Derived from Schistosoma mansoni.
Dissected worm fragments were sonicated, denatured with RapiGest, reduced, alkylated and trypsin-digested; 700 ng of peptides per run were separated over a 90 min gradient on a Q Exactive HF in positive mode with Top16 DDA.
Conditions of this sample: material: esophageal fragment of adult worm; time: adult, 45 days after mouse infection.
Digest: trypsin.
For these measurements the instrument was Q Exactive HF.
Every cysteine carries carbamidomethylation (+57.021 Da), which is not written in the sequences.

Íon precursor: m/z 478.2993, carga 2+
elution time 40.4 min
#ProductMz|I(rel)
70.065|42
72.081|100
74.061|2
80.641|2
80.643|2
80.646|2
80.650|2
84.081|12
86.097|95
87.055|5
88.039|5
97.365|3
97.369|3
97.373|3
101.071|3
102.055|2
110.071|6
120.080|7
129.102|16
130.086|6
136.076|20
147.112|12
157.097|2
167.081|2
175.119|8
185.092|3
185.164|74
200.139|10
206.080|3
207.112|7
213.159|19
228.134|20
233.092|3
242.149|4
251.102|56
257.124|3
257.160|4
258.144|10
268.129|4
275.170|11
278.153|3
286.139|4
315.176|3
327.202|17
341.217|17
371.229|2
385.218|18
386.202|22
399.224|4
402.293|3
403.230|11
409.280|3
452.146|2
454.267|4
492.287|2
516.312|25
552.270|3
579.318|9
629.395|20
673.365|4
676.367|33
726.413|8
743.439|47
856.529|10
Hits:
1. VLNLIQQK - secure, 99%
Mods: none
Calculated mass: 954.5862 Da
Explained intensity: 69%
Bonds covered: 7 of 7
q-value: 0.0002
Species: Schistosoma mansoni
Order not fixed by the main ion series: none
Annotated peaks: V immonium = 72.08, K-NH3 immonium = 84.08, L/I immonium = 86.10, N immonium = 87.06, Q immonium = 101.07, y1-H2O = 129.10, y1-NH3 = 130.09, y1 = 147.11, a2 = 185.16, internal LN-CO = 200.14, b2 = 213.16, internal LN = 228.13, internal IQ = 242.15, internal QQ = 257.12, y2-H2O = 257.16, y2-NH3 = 258.14, y2 = 275.17, b3 = 327.20, internal LNL = 341.22, y3-H2O = 385.22, y3-NH3 = 386.20, y3 = 403.23, y4 = 516.31, y5 = 629.40, y6-NH3 = 726.41, y6 = 743.44, y7 = 856.53